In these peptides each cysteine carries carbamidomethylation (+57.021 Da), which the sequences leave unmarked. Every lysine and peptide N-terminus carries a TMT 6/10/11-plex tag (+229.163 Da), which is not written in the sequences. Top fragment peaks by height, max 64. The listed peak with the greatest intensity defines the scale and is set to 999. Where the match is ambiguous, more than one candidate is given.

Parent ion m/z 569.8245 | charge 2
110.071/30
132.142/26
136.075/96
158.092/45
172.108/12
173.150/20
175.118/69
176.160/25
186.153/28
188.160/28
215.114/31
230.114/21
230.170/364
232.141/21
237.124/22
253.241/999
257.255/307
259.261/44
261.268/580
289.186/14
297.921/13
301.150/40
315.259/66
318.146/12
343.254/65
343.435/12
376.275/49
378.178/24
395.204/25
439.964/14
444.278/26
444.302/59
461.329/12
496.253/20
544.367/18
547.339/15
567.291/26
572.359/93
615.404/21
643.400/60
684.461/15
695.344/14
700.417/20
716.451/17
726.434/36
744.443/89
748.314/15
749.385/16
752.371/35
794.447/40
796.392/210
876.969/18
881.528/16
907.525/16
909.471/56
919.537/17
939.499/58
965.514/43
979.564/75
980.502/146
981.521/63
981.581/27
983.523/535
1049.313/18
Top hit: ITQATYGR
P(correct): 99%
Modifications: only the fixed ones | Molecular formula: C47[13C]4H84N13[15N]O15 | Theoretical neutral mass: 1137.6345 Da | Mass error: -0.1 ppm | Bond coverage: 7 of 7 | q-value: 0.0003 | Protein: Uncharacterized protein (MGAL_10B052221, A0A8B6EBH7) | Protein's organism: Mytilus galloprovincialis | Observed mass: 1137.634 Da | Residues whose order the peaks leave open: none
Fragment assignments:
110.071/30 "?"
132.142/26 "?"
136.075/96 "immonium Y"
158.092/45 "y1-17"
172.108/12 "?"
173.150/20 "?"
175.118/69 "y1"
176.160/25 "?"
186.153/28 "?"
188.160/28 "?"
215.114/31 "y2-17"
230.114/21 "?"
230.170/364 "tag ion"
232.141/21 "y2"
237.124/22 "?"
253.241/999 "?"
257.255/307 "?"
259.261/44 "?"
261.268/580 "?"
289.186/14 "?"
297.921/13 "?"
301.150/40 "TQA internal"
315.259/66 "a1"
318.146/12 "?"
343.254/65 "b1"
343.435/12 "?"
376.275/49 "?"
378.178/24 "y3-17"
395.204/25 "y3"
439.964/14 "?"
444.278/26 "?"
444.302/59 "b2"
461.329/12 "?"
496.253/20 "y4"
544.367/18 "a3"
547.339/15 "?"
567.291/26 "y5"
572.359/93 "b3"
615.404/21 "a4"
643.400/60 "b4"
684.461/15 "?"
695.344/14 "y6"
700.417/20 "?"
716.451/17 "a5"
726.434/36 "b5-18"
744.443/89 "b5"
748.314/15 "?"
749.385/16 "?"
752.371/35 "?"
794.447/40 "?"
796.392/210 "y7"
876.969/18 "?"
881.528/16 "?"
907.525/16 "b6"
909.471/56 "?"
919.537/17 "?"
939.499/58 "?"
965.514/43 "?"
979.564/75 "?"
980.502/146 "?"
981.521/63 "?"
981.581/27 "?"
983.523/535 "?"
1049.313/18 "?"

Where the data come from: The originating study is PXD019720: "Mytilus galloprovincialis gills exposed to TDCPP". Sample organism: Mytilus galloprovincialis. The sample: run type: fraction series; material: gills; mixed conditions: control, solvent control (acetone) and TDCPP 10 µg/L at 7 and 28 days; extract: high pH reversed-phase peptide fraction; fraction: fraction 4. Digestion was done with trypsin. Recorded on LTQ Orbitrap Elite.